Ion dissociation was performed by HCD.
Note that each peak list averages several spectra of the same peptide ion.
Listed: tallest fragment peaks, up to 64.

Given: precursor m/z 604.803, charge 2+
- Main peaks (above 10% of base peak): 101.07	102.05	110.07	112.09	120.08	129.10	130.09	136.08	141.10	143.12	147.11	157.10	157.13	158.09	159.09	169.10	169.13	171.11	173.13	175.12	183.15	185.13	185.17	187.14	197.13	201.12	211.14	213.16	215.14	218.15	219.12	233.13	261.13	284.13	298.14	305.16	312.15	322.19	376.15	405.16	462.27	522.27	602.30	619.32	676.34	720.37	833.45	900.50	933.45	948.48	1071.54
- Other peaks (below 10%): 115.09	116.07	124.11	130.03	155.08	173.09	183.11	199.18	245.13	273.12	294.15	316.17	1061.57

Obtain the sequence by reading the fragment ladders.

Precursor m/z = 604.803, charge = 2+, neutral mass = 1207.591 Da.

In the y series, reading runs from the C-terminus and begins at water plus a proton (19.018):
y1 175.12: +156.10 = R
y2 322.19: +147.07 = F
y4 522.27: +200.08 = possibly A + E, or C + P
y5 619.32: +97.05 = P
y6 720.37: +101.05 = T
y7 833.45: +113.08 = L/I
y8 948.48: +115.03 = D
y9 1061.57: +113.09 = L/I
Difference between MH+ and the last y ion: 147.03 = M(+15.99)

b ions in order from the N-terminus, measured from a proton (1.007):
b2 261.13: +260.12 = possibly L/I + M(+15.99), or P + Y
b3 376.15: +115.02 = D

Reading, N- to C-terminus: M[Oxidation]LDLTP(200.08 Da)FR (unresolved stretches are given as masses). Each L may be isoleucine.

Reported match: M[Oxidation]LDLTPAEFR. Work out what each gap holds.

- AE: calculated 200.080, observed 200.08
Whole peptide: calculated 1207.591 Da, measured 1207.591.

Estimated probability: 99%
Peaks accounted for:
immonium E 102.05
immonium R-NH3 112.09
immonium F 120.08
int PA-CO 141.10
y1-NH3 158.09
int PA 169.10
y1 175.12
int LT-CO 187.14
b2-CH4SO 197.13
int LT 215.14
a2 233.13
b2 261.13
int PAE 298.14
y2-NH3 305.16
b3-CH4SO 312.15
y2 322.19
b3 376.15
y4 522.27
y5-NH3 602.30
y5 619.32
y6 720.37
y7 833.45
y8 948.48
y9 1061.57